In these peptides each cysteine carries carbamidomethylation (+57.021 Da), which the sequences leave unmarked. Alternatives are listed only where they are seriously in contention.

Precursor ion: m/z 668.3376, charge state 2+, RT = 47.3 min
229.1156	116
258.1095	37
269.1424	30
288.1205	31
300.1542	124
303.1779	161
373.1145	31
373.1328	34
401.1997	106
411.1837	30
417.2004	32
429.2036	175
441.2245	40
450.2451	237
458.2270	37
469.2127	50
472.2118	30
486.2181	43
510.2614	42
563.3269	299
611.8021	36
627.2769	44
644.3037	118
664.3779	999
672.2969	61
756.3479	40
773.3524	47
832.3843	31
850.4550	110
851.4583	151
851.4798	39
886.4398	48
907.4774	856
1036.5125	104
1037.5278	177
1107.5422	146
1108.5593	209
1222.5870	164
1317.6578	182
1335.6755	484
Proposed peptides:
* LDAEGWTLFGAR	99%
PTMs: none
Molecular formula: C61H90N16O18
Precursor error: -0.9 ppm
Matched intensity: 80%
Neutral mass: 1334.661 Da
Order not fixed by the main ion series: G10-R12
Fragment matches: y3+ = 303.1779, y4+ = 450.2451, y5+ = 563.3269, y6+ = 664.3779, y7+ = 850.4550, y8+ = 907.4774, y9+ = 1036.5125, y10+ = 1107.5422, y11+ = 1222.5870, y11++ = 611.8021, b2+ = 229.1156, b3+ = 300.1542, b4+ = 429.2036, b5+ = 486.2181, b6+ = 672.2969, b7+ = 773.3524, b8+ = 886.4398, b4-H2O+ = 411.1837, a4+ = 401.1997, a5+ = 458.2270, a6+ = 644.3037, p+ = 1335.6755, internal AEG = 258.1095, internal DAEG = 373.1328

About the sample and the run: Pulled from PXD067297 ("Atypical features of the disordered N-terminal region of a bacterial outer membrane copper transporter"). Taxon: Caulobacter vibrioides NA1000. The sample was digested using trypsin. For these measurements the instrument was timsTOF Pro.